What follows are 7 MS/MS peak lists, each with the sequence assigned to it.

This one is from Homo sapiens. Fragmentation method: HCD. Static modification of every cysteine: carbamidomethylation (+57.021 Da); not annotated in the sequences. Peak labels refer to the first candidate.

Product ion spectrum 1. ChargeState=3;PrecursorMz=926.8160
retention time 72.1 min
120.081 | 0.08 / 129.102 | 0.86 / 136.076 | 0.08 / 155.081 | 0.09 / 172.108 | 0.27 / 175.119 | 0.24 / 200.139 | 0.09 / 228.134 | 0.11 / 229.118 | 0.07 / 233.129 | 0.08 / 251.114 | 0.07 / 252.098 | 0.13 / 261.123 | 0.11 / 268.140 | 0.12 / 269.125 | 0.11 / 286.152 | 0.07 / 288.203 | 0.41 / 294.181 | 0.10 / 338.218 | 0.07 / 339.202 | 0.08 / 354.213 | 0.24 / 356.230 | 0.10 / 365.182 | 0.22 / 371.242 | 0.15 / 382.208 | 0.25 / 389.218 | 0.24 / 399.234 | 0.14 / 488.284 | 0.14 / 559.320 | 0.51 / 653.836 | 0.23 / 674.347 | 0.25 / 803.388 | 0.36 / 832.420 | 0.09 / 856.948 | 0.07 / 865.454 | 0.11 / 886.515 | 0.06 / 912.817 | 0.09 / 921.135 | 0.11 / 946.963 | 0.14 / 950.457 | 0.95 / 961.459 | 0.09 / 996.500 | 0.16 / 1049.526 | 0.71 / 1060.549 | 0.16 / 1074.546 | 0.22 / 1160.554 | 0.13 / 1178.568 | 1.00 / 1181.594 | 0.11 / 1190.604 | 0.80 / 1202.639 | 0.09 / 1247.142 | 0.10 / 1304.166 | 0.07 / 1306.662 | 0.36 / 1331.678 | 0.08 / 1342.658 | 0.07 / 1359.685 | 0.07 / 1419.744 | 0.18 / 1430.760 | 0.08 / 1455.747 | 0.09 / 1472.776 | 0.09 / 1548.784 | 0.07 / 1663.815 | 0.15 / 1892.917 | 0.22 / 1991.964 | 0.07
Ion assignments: 175.119 y1 +R, 288.203 y2 +I, 488.284 y4 +AE, 559.320 y5 +A, 674.347 y6 +D, 803.388 y7 +E, 950.457 y8 +F, 1049.526 y9 +V, 1178.568 y10 +E, 1306.662 y11 +K, 653.836 y11^2+, 1419.744 y12 +L, 1548.784 y13 +E, 1663.815 y14 +D, 832.420 y14^2+, 1892.917 y16 +TQ, 946.963 y16^2+, 996.500 y17^2+ +V, 1060.549 y18^2+ +K, 1190.604 y20^2+ +PY, 1247.142 y21^2+ +L, 1304.166 y22^2+ +N, 172.108 b1 +(carb)-K, 286.152 b2 +N, 399.234 b3 +L, 886.515 b7, 1359.685 b11, 1472.776 b12 +L, 865.454 b14^2+ +KE, 1181.594 b20^2+, 1160.554 y10-H2O, 268.140 b2-H2O, 269.125 b2-NH3, 382.208 b3-NH3, 1342.658 b11-NH3, 1455.747 b12-NH3, 856.948 b14-NH3^2+, 371.242 a3, 921.135 parent-NH3^3+, 200.139 NL-CO internal, 228.134 NL internal, 229.118 EV internal, 233.129 PY-CO internal, 261.123 PY internal, 389.218 PYK internal, 120.081 F immonium, 136.076 Y immonium
Sequences that fit:
1. (carb)-KNLPYKVTQDELKEVFEDAAEIR, confident, 99%
Modified residues: carbamylation on the N-terminus
Formula: C123H196N32O41
Precursor mass error: +0.9 ppm
From protein: Nucleolin (NCL, P19338)
Precursor neutral mass: 2777.426 Da

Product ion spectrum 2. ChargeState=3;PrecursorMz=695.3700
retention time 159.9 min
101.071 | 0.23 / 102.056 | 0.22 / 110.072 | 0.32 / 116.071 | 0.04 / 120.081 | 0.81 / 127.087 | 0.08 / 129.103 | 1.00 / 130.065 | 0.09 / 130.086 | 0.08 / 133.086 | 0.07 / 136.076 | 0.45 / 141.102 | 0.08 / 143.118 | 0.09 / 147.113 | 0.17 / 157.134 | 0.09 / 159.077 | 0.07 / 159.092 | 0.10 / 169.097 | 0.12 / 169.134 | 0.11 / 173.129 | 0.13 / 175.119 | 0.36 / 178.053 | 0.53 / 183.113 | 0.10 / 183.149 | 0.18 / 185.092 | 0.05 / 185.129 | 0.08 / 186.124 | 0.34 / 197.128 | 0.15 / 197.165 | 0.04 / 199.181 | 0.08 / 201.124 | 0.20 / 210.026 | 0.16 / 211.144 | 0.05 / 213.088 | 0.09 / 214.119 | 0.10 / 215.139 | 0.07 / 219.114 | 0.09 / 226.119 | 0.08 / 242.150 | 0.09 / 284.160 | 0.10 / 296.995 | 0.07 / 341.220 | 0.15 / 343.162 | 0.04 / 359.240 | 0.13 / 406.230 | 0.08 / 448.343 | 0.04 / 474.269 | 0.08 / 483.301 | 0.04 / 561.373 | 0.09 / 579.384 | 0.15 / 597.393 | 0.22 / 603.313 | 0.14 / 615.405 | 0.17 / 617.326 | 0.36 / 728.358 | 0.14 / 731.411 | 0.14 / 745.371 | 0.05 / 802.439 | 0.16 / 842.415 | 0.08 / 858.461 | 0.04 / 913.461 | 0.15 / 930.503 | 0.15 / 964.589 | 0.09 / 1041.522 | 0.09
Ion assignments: 175.119 y1 +R, 359.240 y3 +LA, 474.269 y4 +D, 603.313 y5 +E, 731.411 y6 +K, 802.439 y7 +A, 930.503 y8 +Q, 842.415 b7, 913.461 b8 +A, 1041.522 y9-NH3, 284.160 b5-NH3^2+, 101.071 Q immonium, 102.056 E immonium
Sequences that fit:
1. KLNDLEEALQQAKEDLAR, confident, 99%
Modified residues: none
Formula: C88H150N26O32
Precursor mass error: -1.3 ppm
From protein: Keratin, type II cytoskeletal 2 epidermal (KRT2, P35908)
Precursor neutral mass: 2083.088 Da

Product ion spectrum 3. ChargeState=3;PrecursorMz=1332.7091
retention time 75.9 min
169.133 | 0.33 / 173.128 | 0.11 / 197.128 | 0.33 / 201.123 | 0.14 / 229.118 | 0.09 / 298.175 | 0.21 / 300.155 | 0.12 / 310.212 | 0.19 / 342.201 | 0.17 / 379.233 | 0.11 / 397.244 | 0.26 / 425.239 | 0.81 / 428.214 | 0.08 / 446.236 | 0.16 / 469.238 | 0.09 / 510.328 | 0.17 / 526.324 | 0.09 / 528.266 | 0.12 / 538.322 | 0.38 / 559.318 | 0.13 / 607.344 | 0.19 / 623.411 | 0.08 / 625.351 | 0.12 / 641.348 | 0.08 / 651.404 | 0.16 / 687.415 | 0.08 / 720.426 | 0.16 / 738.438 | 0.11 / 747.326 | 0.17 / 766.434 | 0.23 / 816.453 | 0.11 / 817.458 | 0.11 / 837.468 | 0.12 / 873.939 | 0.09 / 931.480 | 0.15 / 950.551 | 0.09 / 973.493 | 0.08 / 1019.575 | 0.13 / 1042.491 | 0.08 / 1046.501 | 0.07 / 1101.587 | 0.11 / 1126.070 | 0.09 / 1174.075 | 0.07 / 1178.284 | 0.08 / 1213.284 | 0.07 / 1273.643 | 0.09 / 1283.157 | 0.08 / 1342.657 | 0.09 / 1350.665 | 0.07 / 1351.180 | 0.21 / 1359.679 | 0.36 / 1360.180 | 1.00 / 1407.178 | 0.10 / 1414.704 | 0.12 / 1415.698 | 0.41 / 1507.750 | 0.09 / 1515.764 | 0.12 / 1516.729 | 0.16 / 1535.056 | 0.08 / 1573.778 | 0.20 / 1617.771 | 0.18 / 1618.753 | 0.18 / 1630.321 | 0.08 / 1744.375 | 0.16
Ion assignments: 446.236 y4, 559.318 y5 +L, 687.415 y6 +K, 816.453 y7 +E, 931.480 y8 +D, 1046.501 y9 +D, 1273.643 y11 +LN, 1516.729 y13 +EN, 1617.771 y14 +T, 1359.679 y24^2+, 1515.764 y27^2+ +AIQ, 201.123 b2 +SL, 298.175 b3 +P, 397.244 b4 +V, 510.328 b5 +L, 625.351 b6 +D, 738.438 b7 +L, 1174.075 y20-NH3^2+, 1350.665 y24-H2O^2+, 1351.180 y24-NH3^2+, 1414.704 y25-H2O^2+, 379.233 b4-H2O, 607.344 b6-H2O, 720.426 b7-H2O, 1019.575 b10-H2O, 173.128 a2, 300.155 IDA internal, 310.212 LPV internal, 342.201 LDL internal, 425.239 PVLD internal, 428.214 DAIQ internal, 469.238 PGSIN internal, 538.322 PVLDL internal, 651.404 PVLDLI internal, 1360.180 y24^2+ isotope
Sequences that fit:
1. SLPVLDLIDAIQPGSINYDLLKTENLNDDEKLNNAK, fairly confident, 90%
Modified residues: none
Formula: C175H287N45O61
Precursor mass error: +7.9 ppm
From protein: Plastin-2 (LCP1, P13796)
Precursor neutral mass: 3995.105 Da

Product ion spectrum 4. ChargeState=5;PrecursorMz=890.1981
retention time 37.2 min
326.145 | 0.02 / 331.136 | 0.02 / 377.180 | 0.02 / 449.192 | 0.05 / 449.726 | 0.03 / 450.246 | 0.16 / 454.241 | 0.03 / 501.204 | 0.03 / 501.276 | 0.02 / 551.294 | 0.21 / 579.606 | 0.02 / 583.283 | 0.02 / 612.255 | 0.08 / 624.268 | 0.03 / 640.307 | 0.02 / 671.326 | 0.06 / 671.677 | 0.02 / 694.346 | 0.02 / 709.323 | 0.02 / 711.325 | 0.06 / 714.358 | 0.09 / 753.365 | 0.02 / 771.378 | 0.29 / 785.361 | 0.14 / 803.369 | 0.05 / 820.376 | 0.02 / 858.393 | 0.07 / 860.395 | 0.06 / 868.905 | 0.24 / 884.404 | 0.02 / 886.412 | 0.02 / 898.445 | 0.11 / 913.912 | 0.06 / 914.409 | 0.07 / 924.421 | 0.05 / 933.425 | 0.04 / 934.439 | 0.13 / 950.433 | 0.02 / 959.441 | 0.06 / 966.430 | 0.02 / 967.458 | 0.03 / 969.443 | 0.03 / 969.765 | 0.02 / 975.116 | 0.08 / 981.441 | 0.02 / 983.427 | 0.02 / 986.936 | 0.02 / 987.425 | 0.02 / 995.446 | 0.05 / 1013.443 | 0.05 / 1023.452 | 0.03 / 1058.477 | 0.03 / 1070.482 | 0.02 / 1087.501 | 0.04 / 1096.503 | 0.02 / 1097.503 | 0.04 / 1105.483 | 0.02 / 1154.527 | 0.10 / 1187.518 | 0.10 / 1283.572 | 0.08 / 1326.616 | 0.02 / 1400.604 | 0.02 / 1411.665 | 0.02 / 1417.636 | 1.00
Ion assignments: 450.246 y4, 551.294 y5 +T, 714.358 y6 +Y, 771.378 y7 +G, 934.439 y8 +Y, 1097.503 y9 +Y, 1154.527 y10 +G, 1283.572 y11 +E, 1411.665 y12 +K, 820.376 y14^2+ +NN, 868.905 y15^2+ +P, 579.606 y15^3+, 933.425 y16^2+ +E, 1013.443 y17^2+ +C, 969.443 b18^2+, 753.365 y7-H2O, 860.395 y15-NH3^2+, 924.421 y16-H2O^2+, 326.145 PNN internal, 377.180 TGAF internal, 454.241 PNNK internal, 583.283 PNNKE internal, 640.307 PNNKEG internal
Sequences that fit:
1. GCAPGSKKDSSLCKLCMGSGLNLCEPNNKEGYYGYTGAFR, fairly confident, 90%
Modified residues: only the fixed ones
Formula: C187H292N54O62S5
Precursor mass error: -9.4 ppm
From protein: Serotransferrin (TF, P02787)
Precursor neutral mass: 4445.954 Da

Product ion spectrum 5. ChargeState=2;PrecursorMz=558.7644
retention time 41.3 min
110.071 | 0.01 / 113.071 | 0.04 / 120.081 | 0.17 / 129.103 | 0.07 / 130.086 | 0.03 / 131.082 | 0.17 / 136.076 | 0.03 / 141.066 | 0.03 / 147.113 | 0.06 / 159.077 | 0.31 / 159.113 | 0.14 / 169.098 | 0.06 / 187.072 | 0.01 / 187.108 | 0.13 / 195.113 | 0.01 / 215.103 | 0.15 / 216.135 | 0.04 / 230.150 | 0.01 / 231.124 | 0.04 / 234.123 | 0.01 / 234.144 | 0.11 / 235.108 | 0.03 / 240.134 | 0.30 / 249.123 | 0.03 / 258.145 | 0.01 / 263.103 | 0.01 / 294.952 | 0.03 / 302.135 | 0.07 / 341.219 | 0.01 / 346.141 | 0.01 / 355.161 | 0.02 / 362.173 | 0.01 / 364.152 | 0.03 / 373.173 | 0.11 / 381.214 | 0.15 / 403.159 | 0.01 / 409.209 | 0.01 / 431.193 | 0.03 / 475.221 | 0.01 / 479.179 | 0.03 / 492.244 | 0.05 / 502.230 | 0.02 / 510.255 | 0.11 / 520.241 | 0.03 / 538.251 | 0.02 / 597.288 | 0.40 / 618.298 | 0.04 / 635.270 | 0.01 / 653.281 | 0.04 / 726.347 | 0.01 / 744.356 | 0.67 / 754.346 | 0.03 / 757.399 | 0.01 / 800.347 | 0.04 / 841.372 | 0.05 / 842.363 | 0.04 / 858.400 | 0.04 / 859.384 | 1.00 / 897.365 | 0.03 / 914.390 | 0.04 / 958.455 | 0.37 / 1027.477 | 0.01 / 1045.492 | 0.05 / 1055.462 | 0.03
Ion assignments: 147.113 y1 +K, 234.144 y2 +S, 381.214 y3 +F, 510.255 y4 +E, 597.288 y5 +S, 744.356 y6 +F, 859.384 y7 +N(deam), 958.455 y8 +V, 1045.492 y9 +S, 159.077 b2 +AS, 258.145 b3 +V, 373.173 b4 +N(deam), 520.241 b5 +F, 129.103 y1-H2O, 130.086 y1-NH3, 216.135 y2-H2O, 492.244 y4-H2O, 726.347 y6-H2O, 841.372 y7-H2O, 842.363 y7-NH3, 1027.477 y9-H2O, 141.066 b2-H2O, 240.134 b3-H2O, 355.161 b4-H2O, 502.230 b5-H2O, 131.082 a2, 230.150 a3, 159.113 SV-CO internal, 169.098 SV-H2O internal, 187.108 SV internal, 215.103 VN(deam) internal, 235.108 FS internal, 263.103 N(deam)F internal, 302.135 SVN(deam) internal, 346.141 FSE-H2O internal, 362.173 VN(deam)F internal, 364.152 FSE internal, 479.179 N(deam)FSE internal, 120.081 F immonium
Sequences that fit:
1. ASVN(deam)FSEFSK, confident, 99%
Modified residues: deamidation on N4
Formula: C50H73N11O18
Precursor mass error: +0.7 ppm
From protein: High mobility group protein B1 (HMGB1, P09429)
Precursor neutral mass: 1115.514 Da

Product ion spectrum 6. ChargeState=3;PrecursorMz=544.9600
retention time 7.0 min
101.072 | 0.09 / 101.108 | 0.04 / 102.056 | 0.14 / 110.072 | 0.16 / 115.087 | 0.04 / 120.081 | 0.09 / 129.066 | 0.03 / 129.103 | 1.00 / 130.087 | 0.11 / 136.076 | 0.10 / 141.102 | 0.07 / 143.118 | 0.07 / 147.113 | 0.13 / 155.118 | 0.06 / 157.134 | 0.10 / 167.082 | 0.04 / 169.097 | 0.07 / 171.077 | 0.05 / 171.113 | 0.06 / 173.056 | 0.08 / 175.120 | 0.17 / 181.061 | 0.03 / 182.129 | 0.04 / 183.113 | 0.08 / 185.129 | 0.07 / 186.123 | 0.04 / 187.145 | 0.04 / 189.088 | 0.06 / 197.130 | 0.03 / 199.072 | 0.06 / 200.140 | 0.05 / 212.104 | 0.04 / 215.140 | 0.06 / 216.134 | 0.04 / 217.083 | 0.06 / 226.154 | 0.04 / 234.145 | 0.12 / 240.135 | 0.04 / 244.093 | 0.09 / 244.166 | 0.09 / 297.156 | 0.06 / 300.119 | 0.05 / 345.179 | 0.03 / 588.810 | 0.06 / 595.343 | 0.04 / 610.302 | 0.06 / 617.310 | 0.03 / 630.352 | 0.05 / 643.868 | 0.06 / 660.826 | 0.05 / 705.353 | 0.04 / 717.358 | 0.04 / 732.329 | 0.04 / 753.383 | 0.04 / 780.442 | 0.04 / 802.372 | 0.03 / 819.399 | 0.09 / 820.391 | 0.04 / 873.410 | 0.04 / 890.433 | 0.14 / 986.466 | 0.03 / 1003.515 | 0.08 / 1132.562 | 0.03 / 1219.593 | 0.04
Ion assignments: 147.113 y1 +K, 234.145 y2 +S, 705.353 y6, 819.399 y7 +N, 890.433 y8 +A, 1003.515 y9 +L, 1132.562 y10 +E, 1219.593 y11 +S, 610.302 y11^2+, 660.826 y12^2+ +T, 200.140 b2 +KA, 630.352 b6, 129.103 y1-H2O, 130.087 y1-NH3, 216.134 y2-H2O, 345.179 y3-H2O, 802.372 y7-NH3, 873.410 y8-NH3, 182.129 b2-H2O, 183.113 b2-NH3, 101.108 a1, 102.056 E immonium
Sequences that fit:
1. KALTSELANARDESK, fairly confident, 90%
Modified residues: none
Formula: C67H117N21O26
Precursor mass error: +6.3 ppm
From protein: Moesin (MSN, P26038)
Precursor neutral mass: 1631.858 Da

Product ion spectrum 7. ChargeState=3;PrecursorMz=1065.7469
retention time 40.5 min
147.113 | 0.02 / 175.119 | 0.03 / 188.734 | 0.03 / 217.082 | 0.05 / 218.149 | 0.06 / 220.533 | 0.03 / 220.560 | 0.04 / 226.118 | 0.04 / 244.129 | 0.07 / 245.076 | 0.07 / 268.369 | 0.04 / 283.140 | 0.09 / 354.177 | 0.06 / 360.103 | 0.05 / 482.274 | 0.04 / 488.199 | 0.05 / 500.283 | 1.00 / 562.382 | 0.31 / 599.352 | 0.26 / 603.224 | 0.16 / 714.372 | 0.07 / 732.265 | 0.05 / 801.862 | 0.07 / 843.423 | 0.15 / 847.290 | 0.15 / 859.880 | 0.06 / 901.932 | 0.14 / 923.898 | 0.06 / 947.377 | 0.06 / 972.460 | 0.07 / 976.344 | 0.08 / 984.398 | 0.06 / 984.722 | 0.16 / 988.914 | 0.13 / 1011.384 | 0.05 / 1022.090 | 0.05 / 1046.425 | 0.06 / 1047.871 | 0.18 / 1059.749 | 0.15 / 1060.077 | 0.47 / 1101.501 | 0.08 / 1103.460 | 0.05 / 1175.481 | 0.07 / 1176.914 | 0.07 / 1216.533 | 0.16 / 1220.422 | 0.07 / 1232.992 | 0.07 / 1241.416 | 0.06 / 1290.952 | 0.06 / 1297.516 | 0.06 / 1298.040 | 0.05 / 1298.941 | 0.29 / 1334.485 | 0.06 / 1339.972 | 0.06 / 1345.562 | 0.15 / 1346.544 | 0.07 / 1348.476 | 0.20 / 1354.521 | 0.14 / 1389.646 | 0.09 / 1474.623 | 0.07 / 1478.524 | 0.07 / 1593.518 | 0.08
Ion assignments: 147.113 y1 +K, 218.149 y2 +A, 500.283 y5 +PGQ, 599.352 y6 +V, 714.372 y7 +D, 843.423 y8 +E, 972.460 y9 +E, 1101.501 y10 +E, 1216.533 y11 +D, 1345.562 y12 +E, 1474.623 y13 +E, 801.862 y14^2+ +K, 923.898 y16^2+ +ED, 1354.521 y23^2+, 245.076 b2 +DE, 360.103 b3 +D, 488.199 b4 +K, 603.224 b5 +D, 732.265 b6 +E, 847.290 b7 +D, 976.344 b8 +E, 1220.422 b10 +ED, 1593.518 b13 +EED, 1047.871 b17^2+, 1176.914 b19^2+ +EE, 1241.416 b20^2+ +E, 1298.941 b21^2+ +D, 1348.476 b22^2+ +V, 1339.972 b22-NH3^2+, 217.082 a2, 1059.749 parent-H2O^3+, 1060.077 parent-NH3^3+, 244.129 DK internal, 283.140 PGQ internal, 354.177 PGQA internal
Sequences that fit:
1. DEDKDEDEEDEEDKEEDEEEDVPGQAK, confident, 99%
Modified residues: none
Formula: C125H187N31O67
Precursor mass error: +0.3 ppm
From protein: Calreticulin (CALR, P27797)
Precursor neutral mass: 3194.219 Da